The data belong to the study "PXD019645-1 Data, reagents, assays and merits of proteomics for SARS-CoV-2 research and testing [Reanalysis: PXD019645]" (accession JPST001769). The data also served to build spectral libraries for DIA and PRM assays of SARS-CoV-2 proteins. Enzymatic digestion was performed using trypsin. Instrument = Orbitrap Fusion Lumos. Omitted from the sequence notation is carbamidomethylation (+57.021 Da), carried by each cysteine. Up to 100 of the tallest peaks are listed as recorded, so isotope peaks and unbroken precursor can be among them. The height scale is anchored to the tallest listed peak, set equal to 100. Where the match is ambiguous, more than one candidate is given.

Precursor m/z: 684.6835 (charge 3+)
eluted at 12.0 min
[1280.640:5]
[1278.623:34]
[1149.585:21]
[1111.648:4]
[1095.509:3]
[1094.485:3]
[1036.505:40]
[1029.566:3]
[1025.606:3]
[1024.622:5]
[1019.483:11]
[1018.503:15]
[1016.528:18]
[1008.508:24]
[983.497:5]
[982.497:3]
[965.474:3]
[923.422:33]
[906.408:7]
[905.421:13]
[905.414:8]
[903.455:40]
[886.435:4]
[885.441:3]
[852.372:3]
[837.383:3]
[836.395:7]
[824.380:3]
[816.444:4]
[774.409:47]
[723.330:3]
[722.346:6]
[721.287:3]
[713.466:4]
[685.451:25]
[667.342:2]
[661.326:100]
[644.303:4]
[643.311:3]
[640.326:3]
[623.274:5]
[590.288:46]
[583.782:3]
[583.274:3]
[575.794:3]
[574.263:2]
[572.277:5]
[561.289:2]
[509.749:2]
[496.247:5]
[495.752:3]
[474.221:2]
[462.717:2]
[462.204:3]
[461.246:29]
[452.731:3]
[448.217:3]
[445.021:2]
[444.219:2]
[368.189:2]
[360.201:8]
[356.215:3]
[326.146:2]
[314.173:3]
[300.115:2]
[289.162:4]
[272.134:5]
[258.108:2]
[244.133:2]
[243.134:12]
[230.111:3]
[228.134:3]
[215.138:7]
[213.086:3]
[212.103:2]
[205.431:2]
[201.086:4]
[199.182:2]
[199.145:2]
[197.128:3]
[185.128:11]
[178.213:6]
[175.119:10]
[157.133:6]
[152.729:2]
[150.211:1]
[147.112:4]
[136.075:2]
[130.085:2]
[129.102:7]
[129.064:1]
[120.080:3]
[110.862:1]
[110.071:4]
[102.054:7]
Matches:
#1 LAEGDHVNSLLEIAETANR (99%)
Modified residues: none; Monoisotopic mass: 2051.0283 Da; Matched intensity: 75%
Explained peaks: 102.054 imm. E; 110.071 imm. H; 157.133 a2; 175.119 y1; 185.128 b2; 201.086 int. AE; 215.138 int. LE-CO; 243.134 int. LE; 258.108 int. AEG; 272.134 y2-NH3; 289.162 y2; 314.173 b3; 356.215 int. LLE; 360.201 y3; 444.219 y4-NH3; 461.246 y4; 509.749 b10-H2O++; 572.277 y5-H2O; 590.288 y5; 623.274 b6; 643.311 y6-H2O; 644.303 y6-NH3; 661.326 y6; 722.346 b7; 774.409 y7; 836.395 b8; 885.441 y8-H2O; 886.435 y8-NH3; 903.455 y8; 905.414 b9-H2O; 923.422 b9; 1008.508 a10; 1016.528 y9; 1018.503 b10-H2O; 1019.483 b10-NH3; 1036.505 b10; 1149.585 b11; 1278.623 b12